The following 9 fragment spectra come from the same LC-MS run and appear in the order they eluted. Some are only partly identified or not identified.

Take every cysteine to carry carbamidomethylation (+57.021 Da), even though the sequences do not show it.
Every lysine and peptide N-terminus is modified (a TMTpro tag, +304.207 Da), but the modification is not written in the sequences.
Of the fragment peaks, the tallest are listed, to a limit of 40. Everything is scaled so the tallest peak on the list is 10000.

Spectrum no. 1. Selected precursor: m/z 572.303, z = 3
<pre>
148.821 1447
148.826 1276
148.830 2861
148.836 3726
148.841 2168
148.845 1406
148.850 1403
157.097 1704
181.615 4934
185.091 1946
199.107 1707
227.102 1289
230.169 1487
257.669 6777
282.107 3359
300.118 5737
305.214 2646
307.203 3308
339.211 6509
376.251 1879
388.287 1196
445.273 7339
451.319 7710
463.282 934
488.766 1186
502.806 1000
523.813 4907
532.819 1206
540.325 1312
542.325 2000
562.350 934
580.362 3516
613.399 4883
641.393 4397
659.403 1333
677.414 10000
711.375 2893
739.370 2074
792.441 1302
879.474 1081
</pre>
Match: AS[+79.9663]PVPSDPEK (prob. 99%)
Mods: phosphorylation on S2 | Cleavages seen: 7 of 9 | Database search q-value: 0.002 | Residues the ladder does not order: S2-V4
Fragment ions: 157.097: int(PS-CO); 185.091: int(PS); 199.107: int(PE-CO); 227.102: int(PE); 282.107: int(PSD-H2O); 300.118: int(PSD); 305.214: whole tag; 339.211: y3^2; 376.251: b1; 445.273: b2-H3PO4; 451.319: y1; 488.766: y6^2; 542.325: b3-H3PO4; 562.350: y2-H2O; 580.362: y2; 641.393: b4-H3PO4; 659.403: y3-H2O; 677.414: y3; 711.375: a4; 739.370: b4; 792.441: y4; 879.474: y5

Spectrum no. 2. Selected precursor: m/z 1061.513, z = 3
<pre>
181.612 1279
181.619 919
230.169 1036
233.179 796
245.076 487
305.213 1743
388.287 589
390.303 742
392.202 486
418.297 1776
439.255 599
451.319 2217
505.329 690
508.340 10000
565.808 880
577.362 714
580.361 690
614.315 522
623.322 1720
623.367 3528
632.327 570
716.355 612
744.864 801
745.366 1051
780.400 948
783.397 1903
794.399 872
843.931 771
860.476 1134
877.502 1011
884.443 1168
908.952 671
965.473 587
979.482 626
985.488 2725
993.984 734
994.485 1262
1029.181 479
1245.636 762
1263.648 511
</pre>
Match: LSSERPSSDGEGVVENGIT[+79.9663]TCN[+0.9840]GK (prob. 40%); or LSSERPSS[+79.9663]DGEGVVENGITTCNGK isolated at M+1 (prob. 20%); or LSSERPS[+79.9663]SDGEGVVENGITTCNGK isolated at M+1 (prob. 15%); or other (prob. 25%)
Fragment ions for the first candidate: 305.213: whole tag; 390.303: a1; 392.202: y4^2; 418.297: b1; 439.255: b5^2; 451.319: y1; 505.329: b2; 508.340: y2; 565.808: b8-H2O^2; 623.322: b9-H2O^2; 623.367: y3; 632.327: b9^2; 716.355: b11-H2O^2; 744.864: b12-H2O^2; 745.366: b12-H2O^2 M+1; 783.397: y4; 794.399: b13-H2O^2; 843.931: b14-H2O^2; 860.476: b5-NH3; 877.502: b5; 884.443: y5; 908.952: b15-NH3^2; 965.473: b16-H2O^2; 993.984: b17-H2O^2; 994.485: b17-NH3^2; 1245.636: b9-H2O; 1263.648: b9

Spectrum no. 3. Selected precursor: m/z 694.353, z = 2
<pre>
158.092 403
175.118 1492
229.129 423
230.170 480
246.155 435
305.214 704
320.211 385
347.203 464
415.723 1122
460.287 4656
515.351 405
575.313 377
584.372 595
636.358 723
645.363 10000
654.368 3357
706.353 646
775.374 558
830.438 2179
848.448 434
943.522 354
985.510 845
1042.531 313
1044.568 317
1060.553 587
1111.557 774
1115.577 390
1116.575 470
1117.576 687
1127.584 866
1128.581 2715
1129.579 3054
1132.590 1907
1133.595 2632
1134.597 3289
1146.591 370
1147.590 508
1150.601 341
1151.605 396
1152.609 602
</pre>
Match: PLS[+79.9663]MDLTAR (prob. 99%)
Mods: phosphorylation on S3 | Cleavages seen: 7 of 8 | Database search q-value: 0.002 | Residues the ladder does not order: P1-L2
Fragment ions: 158.092: y1-NH3; 175.118: y1; 229.129: y2-NH3; 246.155: y2; 305.214: whole tag; 347.203: y3; 460.287: y4; 515.351: b2; 575.313: y5; 584.372: b3-H3PO4; 645.363: precursor-H3PO4^2; 706.353: y6; 775.374: y7-H3PO4; 830.438: b5-H3PO4; 943.522: b6-H3PO4; 1044.568: b7-H3PO4

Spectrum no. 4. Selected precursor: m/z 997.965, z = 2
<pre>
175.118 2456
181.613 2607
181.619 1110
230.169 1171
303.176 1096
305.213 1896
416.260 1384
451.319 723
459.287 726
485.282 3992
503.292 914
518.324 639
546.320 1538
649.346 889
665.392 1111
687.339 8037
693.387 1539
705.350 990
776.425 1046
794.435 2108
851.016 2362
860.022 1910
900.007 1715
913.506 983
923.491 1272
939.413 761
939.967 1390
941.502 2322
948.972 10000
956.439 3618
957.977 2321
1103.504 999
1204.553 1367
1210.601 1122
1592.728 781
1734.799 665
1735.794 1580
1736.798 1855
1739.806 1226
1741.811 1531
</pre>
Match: PGSFTFPGDSDS[+79.9663]LQR (prob. 70%); or PGSFTFPGDS[+79.9663]DSLQR (prob. 25%)
Fragment ions for the first candidate: 175.118: y1; 303.176: y2; 305.213: whole tag; 416.260: y3; 459.287: b2; 485.282: y4-H3PO4; 518.324: a3; 546.320: b3; 665.392: a4; 687.339: y6-H3PO4; 693.387: b4; 776.425: b5-H2O; 794.435: b5; 913.506: a6; 923.491: b6-H2O; 941.502: b6; 948.972: precursor-H3PO4^2; 956.439: y9-H3PO4; 1103.504: y10-H3PO4; 1204.553: y11-H3PO4; 1210.601: b9

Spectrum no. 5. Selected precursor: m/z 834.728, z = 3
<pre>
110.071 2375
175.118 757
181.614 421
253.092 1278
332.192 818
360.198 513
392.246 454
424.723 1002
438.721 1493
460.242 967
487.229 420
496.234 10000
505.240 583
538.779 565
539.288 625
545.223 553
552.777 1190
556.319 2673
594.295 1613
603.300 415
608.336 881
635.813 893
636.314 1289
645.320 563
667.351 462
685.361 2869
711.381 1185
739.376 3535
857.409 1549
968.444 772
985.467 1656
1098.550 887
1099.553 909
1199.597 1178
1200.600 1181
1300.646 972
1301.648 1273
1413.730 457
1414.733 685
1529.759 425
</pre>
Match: SFS[+79.9663]MHDLTTIQGDEPVGQR (prob. 90%); or S[+79.9663]FSMHDLTTIQGDEPVGQR (prob. 10%)
Mods: phosphorylation on S3 | Cleavages seen: 11 of 18 | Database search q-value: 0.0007 | Residues the ladder does not order: F2-D6, G12-D13, P15-V16, G17-Q18
Fragment ions for the first candidate: 110.071: H immonium; 175.118: y1; 253.092: int(HD); 360.198: y3; 392.246: b1; 438.721: b5-H3PO4^2; 496.234: b6-H3PO4^2; 539.288: y5-NH3; 545.223: b6^2; 552.777: b7-H3PO4^2; 556.319: y5; 603.300: b8-H3PO4^2; 608.336: b3-H3PO4; 667.351: y6-H2O; 685.361: y6; 739.376: b4-H3PO4; 857.409: y8; 968.444: y9-NH3; 985.467: y9; 1098.550: y10; 1099.553: y10 M+1; 1199.597: y11; 1200.600: y11 M+1; 1300.646: y12; 1301.648: y12 M+1; 1413.730: y13; 1414.733: y13 M+1

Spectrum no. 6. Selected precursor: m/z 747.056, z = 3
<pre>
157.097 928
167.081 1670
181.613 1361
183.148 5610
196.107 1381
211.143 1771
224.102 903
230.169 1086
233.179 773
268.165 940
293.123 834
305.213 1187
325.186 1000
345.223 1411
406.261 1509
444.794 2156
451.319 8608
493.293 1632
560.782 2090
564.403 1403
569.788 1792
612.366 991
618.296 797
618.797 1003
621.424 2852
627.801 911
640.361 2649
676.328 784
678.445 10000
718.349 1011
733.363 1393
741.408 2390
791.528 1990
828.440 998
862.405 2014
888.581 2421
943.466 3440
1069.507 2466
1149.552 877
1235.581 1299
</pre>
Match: TSFTSDGS[+79.9663]PSPLGGIK (prob. 80%); or TSFTSDGSPS[+79.9663]PLGGIK (prob. 15%)
Fragment ions for the first candidate: 183.148: int(PL-CO); 211.143: int(PL); 268.165: int(PLG); 305.213: whole tag; 325.186: int(PLGG); 406.261: b1; 444.794: y6^2; 451.319: y1; 493.293: b2; 564.403: y2; 612.366: a3; 621.424: y3; 640.361: b3; 678.445: y4; 741.408: b4; 791.528: y5; 828.440: b5; 888.581: y6; 943.466: b6; 1069.507: b8-H3PO4

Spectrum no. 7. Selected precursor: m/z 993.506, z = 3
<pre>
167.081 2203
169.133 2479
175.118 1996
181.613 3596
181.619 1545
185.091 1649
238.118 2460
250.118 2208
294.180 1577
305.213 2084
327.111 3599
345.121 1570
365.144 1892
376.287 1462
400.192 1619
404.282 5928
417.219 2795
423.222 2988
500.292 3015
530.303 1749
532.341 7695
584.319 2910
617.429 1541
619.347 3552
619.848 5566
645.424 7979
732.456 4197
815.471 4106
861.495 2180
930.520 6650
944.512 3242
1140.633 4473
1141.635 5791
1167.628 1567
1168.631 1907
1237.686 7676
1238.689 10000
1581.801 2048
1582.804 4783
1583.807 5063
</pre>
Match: VQLSES[+79.9663]PASLPSCPPVETALINQR isolated at M+1 (prob. 95%)
Mods: phosphorylation on S6 | Cleavages seen: 13 of 23 | Residues the ladder does not order: S6-L10, P11-C13, P15-V16, T18-L20, N22-Q23
Fragment ions: 167.081: int(PS-H2O); 175.118: y1; 185.091: int(PS); 294.180: int(PPV); 305.213: whole tag; 327.111: int(PSC-H2O); 345.121: int(PSC); 376.287: a1; 400.192: y3-NH3; 404.282: b1; 417.219: y3; 423.222: int(PPVE); 530.303: y4; 532.341: b2; 617.429: a3; 619.347: y11^2; 619.848: y11^2 M+1; 645.424: b3; 732.456: b4; 815.471: y7; 861.495: b5; 930.520: b6-H3PO4; 944.512: y8; 1140.633: y10; 1141.635: y10 M+1; 1237.686: y11; 1238.689: y11 M+1; 1581.801: y14; 1582.804: y14 M+1; 1583.807: y14 M+2

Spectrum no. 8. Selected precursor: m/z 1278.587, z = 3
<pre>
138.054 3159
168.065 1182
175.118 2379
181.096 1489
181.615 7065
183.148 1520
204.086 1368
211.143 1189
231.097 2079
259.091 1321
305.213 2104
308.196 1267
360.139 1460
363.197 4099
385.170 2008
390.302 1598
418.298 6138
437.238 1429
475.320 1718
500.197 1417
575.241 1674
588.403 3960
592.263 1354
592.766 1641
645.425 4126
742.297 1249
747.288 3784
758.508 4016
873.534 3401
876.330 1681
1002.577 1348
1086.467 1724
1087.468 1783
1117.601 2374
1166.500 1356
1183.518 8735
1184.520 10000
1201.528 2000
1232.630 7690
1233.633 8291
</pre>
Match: LGLGIDEDDPTADDTSAAVTEEMPPLEGDDD[-18.0106]TSR (prob. 15%); or LGLGIDEDDPTADDTSAAVTEEMPPLEGDD[-18.0106]DTSR (prob. 15%); or LGLGIDEDDPTADDTSAAVTEEMPPLEGDDDTS[-18.0106]R (prob. 5%); or other (prob. 65%)
Fragment ions for the first candidate: 175.118: y1; 183.148: int(PL-CO); 211.143: int(PL); 231.097: int(TE); 259.091: int(EE); 305.213: whole tag; 308.196: int(PPL); 360.139: int(TEE); 363.197: y3; 385.170: int(DPTA); 390.302: a1; 418.298: b1; 437.238: int(PPLE); 475.320: b2; 500.197: int(PTADD); 575.241: y5; 588.403: b3; 592.263: y11^2; 592.766: y11^2 M+1; 645.425: b4; 747.288: y7; 758.508: b5; 873.534: b6; 876.330: y8; 1002.577: b7; 1086.467: y10; 1087.468: y10 M+1; 1117.601: b8; 1166.500: y11-NH3; 1183.518: y11; 1184.520: y11 M+1; 1232.630: b9; 1233.633: b9 M+1

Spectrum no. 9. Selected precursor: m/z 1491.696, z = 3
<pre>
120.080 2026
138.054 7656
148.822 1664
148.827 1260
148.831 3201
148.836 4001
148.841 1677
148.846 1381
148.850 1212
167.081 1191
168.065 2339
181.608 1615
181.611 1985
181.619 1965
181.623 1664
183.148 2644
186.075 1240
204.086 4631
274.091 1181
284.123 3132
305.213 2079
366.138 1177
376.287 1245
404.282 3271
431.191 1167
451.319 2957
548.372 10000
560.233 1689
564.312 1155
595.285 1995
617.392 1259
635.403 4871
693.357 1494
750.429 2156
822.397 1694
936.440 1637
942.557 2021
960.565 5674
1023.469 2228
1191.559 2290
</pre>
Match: VCEENSVS[+79.9663]PIGCNSSDPADFEPIPSFSGFPLDSPK isolated at M+2 (prob. 70%); or VCEENSVSPIGCNSSDPADFEPIPSFS[+79.9663]GFPLDSPK isolated at M+2 (prob. 10%); or VCEENSVSPIGCNSSDPADFEPIPS[+79.9663]FSGFPLDSPK isolated at M+2 (prob. 5%); or other (prob. 15%)
Fragment ions for the first candidate: 120.080: F immonium; 284.123: int(DPA); 305.213: whole tag; 376.287: a1; 404.282: b1; 431.191: int(PADF); 451.319: y1; 548.372: y2; 560.233: int(PADFE); 564.312: b2; 617.392: y3-H2O; 635.403: y3; 693.357: b3; 750.429: y4; 822.397: b4; 936.440: b5; 942.557: y6-H2O; 960.565: y6; 1023.469: b6; 1191.559: b8-H3PO4

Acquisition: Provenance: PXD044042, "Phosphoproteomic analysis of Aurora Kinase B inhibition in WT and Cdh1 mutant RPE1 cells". Sample source (organism): Homo sapiens. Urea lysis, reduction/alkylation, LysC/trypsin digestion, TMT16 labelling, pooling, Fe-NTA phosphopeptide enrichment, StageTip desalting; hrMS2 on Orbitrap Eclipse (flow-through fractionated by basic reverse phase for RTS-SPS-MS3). Sample conditions: strain: RPE1; material: cells; tmt mix: wild type and Cdh1 mutant, barasertib and untreated. Peptides were generated by digestion with trypsin. These are HCD spectra acquired on Orbitrap Eclipse.